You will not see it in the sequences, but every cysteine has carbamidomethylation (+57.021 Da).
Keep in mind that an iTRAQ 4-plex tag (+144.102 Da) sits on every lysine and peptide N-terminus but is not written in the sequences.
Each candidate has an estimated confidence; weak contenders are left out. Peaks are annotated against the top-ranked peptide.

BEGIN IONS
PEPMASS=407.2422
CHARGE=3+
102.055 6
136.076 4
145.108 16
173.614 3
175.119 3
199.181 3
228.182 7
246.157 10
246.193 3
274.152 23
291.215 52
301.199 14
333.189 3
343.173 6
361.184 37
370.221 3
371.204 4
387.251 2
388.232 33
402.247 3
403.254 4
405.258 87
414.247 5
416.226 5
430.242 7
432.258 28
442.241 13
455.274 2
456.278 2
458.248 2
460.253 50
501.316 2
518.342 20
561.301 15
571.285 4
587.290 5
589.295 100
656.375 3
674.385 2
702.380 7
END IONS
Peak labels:
m/z 291.215: y1 +K
m/z 405.258: y2 +N
m/z 518.342: y3 +I
m/z 274.152: b1 +E
m/z 361.184: b2 +S
m/z 460.253: b3 +V
m/z 589.295: b4 +E
m/z 702.380: b5 +I
m/z 388.232: y2-NH3
m/z 501.316: y3-NH3
m/z 343.173: b2-H2O
m/z 442.241: b3-H2O
m/z 571.285: b4-H2O
m/z 246.157: a1
m/z 333.189: a2
m/z 432.258: a3
m/z 561.301: a4
m/z 674.385: a5
m/z 102.055: imm. E
m/z 145.108: cleaved tag
Suggested sequence: ESVEIINK 99%
PTMs: only the fixed ones
Formula: C48[13C]6H94N12[15N]2O17
Calculated mass: 1218.7063 Da
Error: -1.3 ppm
From protein: Ornithine aminotransferase, mitochondrial (Oat, P29758)
Protein positions: 427-434
Precursor neutral mass: 1218.705 Da
Stretches of unproven order: none

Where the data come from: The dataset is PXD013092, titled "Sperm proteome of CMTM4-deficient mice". Sample: Mus musculus. Sample details: material: sperm; itraq mix: Cmtm4 knockout and wild type. Proteolysis was carried out with trypsin. The data come from Q Exactive.